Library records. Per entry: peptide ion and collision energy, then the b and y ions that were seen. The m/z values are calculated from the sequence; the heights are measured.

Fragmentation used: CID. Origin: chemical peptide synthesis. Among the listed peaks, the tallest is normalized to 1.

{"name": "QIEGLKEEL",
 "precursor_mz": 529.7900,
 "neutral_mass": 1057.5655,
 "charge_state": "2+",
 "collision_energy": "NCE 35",
 "mzs": [930.51,927.48,817.43,798.44,688.39,669.39,631.37,541.30,518.28,465.76,464.24,428.21,409.22,390.19,371.19,316.19,261.14,242.15],
 "intensities": [0.01,0.05,0.39,0.03,0.30,0.04,0.05,0.05,1.00,0.03,0.59,0.03,0.13,0.06,0.05,0.01,0.03,0.08],
 "ann": ["y8","b8","y7","b7","y6","b6","y5","b5","y4","y8^2","b8^2","b4","y7^2","y3","b3","y5^2","y2","b2"]}

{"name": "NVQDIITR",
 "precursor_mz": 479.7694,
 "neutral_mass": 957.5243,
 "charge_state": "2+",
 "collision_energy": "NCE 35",
 "mzs": [844.49,784.42,745.42,683.37,617.36,570.29,502.33,457.20,422.75,389.25,373.21,342.18,309.18,276.17,214.12,175.12],
 "intensities": [0.01,0.17,1.00,0.06,0.23,0.07,0.05,0.16,0.07,0.16,0.06,0.09,0.01,0.10,0.20,0.11],
 "ann": ["y7","b7","y6","b6","y5","b5","y4","b4","y7^2","y3","y6^2","b3","y5^2","y2","b2","y1"]}

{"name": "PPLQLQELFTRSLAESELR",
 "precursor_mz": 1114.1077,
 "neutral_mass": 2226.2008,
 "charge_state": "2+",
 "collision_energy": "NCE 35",
 "mzs": [1940.01,1810.97,1791.96,1723.94,1678.88,1594.90,1550.82,1523.86,1421.77,1410.77,1323.74,1308.69,1167.64,1161.62,1066.59,1060.57,1027.05,1017.05,960.51,919.52,904.47,896.48,862.47,817.44,806.44,775.91,762.43,711.39,705.89,704.36,677.40,662.37,654.85,633.32,581.31,549.34,504.28,436.26,417.25],
 "intensities": [0.19,0.03,0.01,0.27,0.02,0.10,0.06,0.08,0.23,0.04,0.26,0.09,0.04,0.10,1.00,0.15,0.19,0.14,0.22,0.25,0.45,0.14,0.09,0.24,0.40,0.05,0.08,0.11,0.18,0.17,0.17,0.09,0.01,0.17,0.08,0.27,0.96,0.42,0.05],
 "ann": ["b17","b16","y15","b15","y14","b14","y13","b13","y12","b12","b11","y11","b10","y10","b9","y9","b18^2","y17^2","y16^2","b8","y8","y15^2","b15^2","y7","b7","y13^2","b13^2","y12^2","b12^2","y6","b6","b11^2","y11^2","y5","y10^2","b5","y4","b4","y3"]}

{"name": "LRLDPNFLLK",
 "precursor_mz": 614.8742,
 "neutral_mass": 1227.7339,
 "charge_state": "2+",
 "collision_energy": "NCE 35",
 "mzs": [1115.66,1082.64,969.55,959.56,856.47,846.47,731.45,709.40,634.39,595.36,558.33,541.82,520.35,498.30,485.28,480.28,428.74,383.28,373.28,366.23,355.20,298.18,270.19,260.20],
 "intensities": [0.01,0.22,0.29,0.04,0.16,0.02,0.77,0.07,0.01,0.01,0.01,0.05,0.03,1.00,0.09,0.01,0.18,0.01,0.04,0.01,0.01,0.01,0.02,0.08],
 "ann": ["y9","b9","b8","y8","b7","y7","y6","b6","y5","b5","y9^2","b9^2","y4","b4","b8^2","y8^2","b7^2","b3","y3","y6^2","b6^2","b5^2","b2","y2"]}

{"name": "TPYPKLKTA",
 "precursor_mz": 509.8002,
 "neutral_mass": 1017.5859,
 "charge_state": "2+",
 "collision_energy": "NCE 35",
 "mzs": [917.55,828.50,820.49,700.40,657.43,587.32,560.38,465.28,459.28,459.22,432.28,414.75,410.75,362.17,329.22,319.20,294.16,280.69,199.11,191.10],
 "intensities": [0.01,0.41,0.20,0.06,0.66,0.02,0.04,0.72,0.41,0.41,0.04,0.45,1.00,0.27,0.04,0.05,0.01,0.04,0.10,0.14],
 "ann": ["y8","b7","y7","b6","y6","b5","y5","b8^2","y8^2","b4","y4","b7^2","y7^2","b3","y6^2","y3","b5^2","y5^2","b2","y2"]}

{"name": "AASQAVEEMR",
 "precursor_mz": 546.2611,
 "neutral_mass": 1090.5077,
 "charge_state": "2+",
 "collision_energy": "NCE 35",
 "mzs": [1020.48,949.44,917.40,862.41,786.36,734.35,663.31,657.32,564.24,528.28,510.74,475.22,435.20,431.71,429.21,367.68,358.17,332.16,306.16,230.11,175.12],
 "intensities": [0.01,0.18,0.15,0.12,0.14,0.66,0.78,0.16,0.76,0.96,0.23,1.00,0.30,0.09,0.32,0.01,0.10,0.04,0.21,0.07,0.10],
 "ann": ["y9","y8","b9","y7","b8","y6","y5","b7","y4","b6","y9^2","y8^2","y3","y7^2","b5","y6^2","b4","y5^2","y2","b3","y1"]}

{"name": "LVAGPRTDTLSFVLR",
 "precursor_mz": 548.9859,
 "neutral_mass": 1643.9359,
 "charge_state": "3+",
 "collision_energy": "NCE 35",
 "mzs": [1258.68,1111.61,1024.58,950.53,911.49,835.50,810.45,766.43,735.92,734.46,716.90,681.38,679.38,652.87,629.84,621.37,594.37,556.31,534.34,526.29,512.79,456.25,418.26,387.27,367.73,348.21,341.22,311.19,288.20,284.20,267.67,213.16,175.12],
 "intensities": [0.01,0.01,0.01,0.01,0.01,0.01,0.01,0.03,0.03,0.01,1.00,0.07,0.01,0.04,0.01,0.08,0.01,0.01,0.04,0.01,0.06,0.01,0.01,0.02,0.01,0.01,0.01,0.01,0.01,0.01,0.01,0.08,0.01],
 "ann": ["b12","b11","b10","y8","b9","y7","b8","y14^2","b14^2","y6","y13^2","y12^2","b13^2","y11^2","b12^2","y5","b6","b11^2","y4","y9^2","b10^2","b9^2","y7^2","y3","y6^2","b7^2","b4","y5^2","y2","b3","y4^2","b2","y1"]}

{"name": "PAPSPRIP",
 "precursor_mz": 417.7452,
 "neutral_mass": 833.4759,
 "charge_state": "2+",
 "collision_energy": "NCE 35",
 "mzs": [737.43,719.42,666.39,606.34,569.34,482.31,450.23,385.26,369.22,360.21,353.18,333.70,285.17,266.15,241.66,229.15,169.10],
 "intensities": [0.01,0.01,0.48,0.01,0.03,0.07,0.01,0.01,0.04,0.01,0.01,1.00,0.01,0.01,0.01,0.01,0.15],
 "ann": ["y7","b7","y6","b6","y5","y4","b5","y3","y7^2","b7^2","b4","y6^2","y5^2","b3","y4^2","y2","b2"]}

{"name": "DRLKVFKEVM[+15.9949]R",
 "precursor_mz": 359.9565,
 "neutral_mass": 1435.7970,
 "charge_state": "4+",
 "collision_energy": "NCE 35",
 "mzs": [924.50,887.55,825.43,759.45,678.36,661.39,612.38,583.34,558.33,550.27,526.80,513.31,508.80,462.75,444.28,441.26,421.57,421.22,389.23,385.22,380.23,372.56,351.54,339.68,322.15,306.70,296.52,275.64,272.14,257.16,226.79,211.12,193.11,175.12,161.58,136.57],
 "intensities": [0.01,0.01,0.01,0.03,0.05,0.01,0.02,0.01,0.01,0.22,0.02,0.40,0.05,0.70,0.18,0.04,0.19,0.19,0.08,0.22,0.06,0.05,0.43,1.00,0.20,0.30,0.06,0.02,0.27,0.04,0.01,0.05,0.01,0.17,0.01,0.01],
 "ann": ["y7","b7","y6","b6","y5","y10^2","b5","y9^2","b9^2","y4","y8^2","b4","b8^2","y7^2","b7^2","y10^3","b10^3","y3","y9^3","b3","b6^2","b9^3","y8^3","y5^2","y2","b5^2","b7^3","y4^2","b2","b4^2","y5^3","y3^2","b3^2","y1","y2^2","b2^2"]}

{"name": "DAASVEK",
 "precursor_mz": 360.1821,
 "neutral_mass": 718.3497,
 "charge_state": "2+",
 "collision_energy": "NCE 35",
 "mzs": [604.33,573.25,533.29,462.26,444.21,375.22,345.14,302.67,276.16,267.15,258.11,187.07,147.11],
 "intensities": [0.07,0.21,1.00,0.31,0.24,0.06,0.05,0.13,0.08,0.02,0.24,0.39,0.42],
 "ann": ["y6","b6","y5","y4","b5","y3","b4","y6^2","y2","y5^2","b3","b2","y1"]}

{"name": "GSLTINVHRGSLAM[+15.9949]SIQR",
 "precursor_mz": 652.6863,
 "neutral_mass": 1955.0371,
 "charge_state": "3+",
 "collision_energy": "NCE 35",
 "mzs": [1306.72,1235.69,1122.60,1035.57,978.55,978.50,950.02,921.48,906.50,891.47,834.45,827.44,822.45,799.43,770.90,727.38,721.37,685.87,653.86,636.34,586.32,567.81,518.29,503.29,489.78,489.76,472.28,461.24,417.73,416.26,411.73,361.19,359.19,325.67,303.18,258.14,252.15,208.63],
 "intensities": [0.01,0.01,0.01,0.01,0.13,0.13,0.01,0.02,0.13,0.09,0.08,0.02,0.14,1.00,0.02,0.05,0.18,0.24,0.01,0.72,0.11,0.33,0.04,0.06,0.12,0.12,0.04,0.01,0.02,0.01,0.01,0.01,0.10,0.01,0.01,0.04,0.01,0.01],
 "ann": ["b13","b12","b11","b10","b9","y9","y17^2","y8","y16^2","b17^2","y7","b16^2","b8","y14^2","b15^2","b14^2","y6","y12^2","b13^2","y11^2","b6","y10^2","b10^2","y4","b9^2","y9^2","b5","y8^2","y7^2","y3","b8^2","y6^2","b4","y5^2","y2","b3","y4^2","y3^2"]}